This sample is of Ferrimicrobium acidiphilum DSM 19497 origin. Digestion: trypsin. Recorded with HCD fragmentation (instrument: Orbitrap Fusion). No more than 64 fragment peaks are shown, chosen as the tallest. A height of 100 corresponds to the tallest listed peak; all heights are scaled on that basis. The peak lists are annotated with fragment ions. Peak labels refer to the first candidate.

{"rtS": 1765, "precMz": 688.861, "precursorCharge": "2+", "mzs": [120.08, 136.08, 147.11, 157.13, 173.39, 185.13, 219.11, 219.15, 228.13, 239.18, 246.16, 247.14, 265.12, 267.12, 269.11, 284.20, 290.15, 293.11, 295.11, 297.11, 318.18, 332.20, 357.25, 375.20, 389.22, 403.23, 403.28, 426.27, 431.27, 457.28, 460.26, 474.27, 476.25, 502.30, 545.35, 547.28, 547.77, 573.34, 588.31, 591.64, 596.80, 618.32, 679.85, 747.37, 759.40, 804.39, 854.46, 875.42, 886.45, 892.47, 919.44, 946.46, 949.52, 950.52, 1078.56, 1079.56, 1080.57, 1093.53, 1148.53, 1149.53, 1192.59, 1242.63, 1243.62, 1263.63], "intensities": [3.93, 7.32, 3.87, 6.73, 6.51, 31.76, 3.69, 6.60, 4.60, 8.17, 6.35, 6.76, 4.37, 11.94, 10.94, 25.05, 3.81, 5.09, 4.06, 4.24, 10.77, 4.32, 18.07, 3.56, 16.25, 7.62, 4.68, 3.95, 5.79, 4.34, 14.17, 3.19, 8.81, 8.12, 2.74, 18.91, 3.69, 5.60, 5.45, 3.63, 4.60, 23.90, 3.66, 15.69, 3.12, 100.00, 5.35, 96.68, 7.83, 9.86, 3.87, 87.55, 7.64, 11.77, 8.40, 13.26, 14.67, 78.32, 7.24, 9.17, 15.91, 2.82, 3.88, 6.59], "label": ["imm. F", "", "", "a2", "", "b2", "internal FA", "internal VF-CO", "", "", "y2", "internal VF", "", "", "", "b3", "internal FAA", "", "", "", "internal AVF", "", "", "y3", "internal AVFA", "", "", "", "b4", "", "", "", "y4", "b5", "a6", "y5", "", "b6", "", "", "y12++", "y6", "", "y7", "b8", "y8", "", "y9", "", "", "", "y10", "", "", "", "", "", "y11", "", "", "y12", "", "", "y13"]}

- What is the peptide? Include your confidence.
  IAVFAAGEAATEAR (0.99)

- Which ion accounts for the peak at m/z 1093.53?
  The peak at m/z 1093.53 is y11: the last 11 residues (FAAGEAATEAR), charge 1+.

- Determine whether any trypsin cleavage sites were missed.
  No missed cleavages.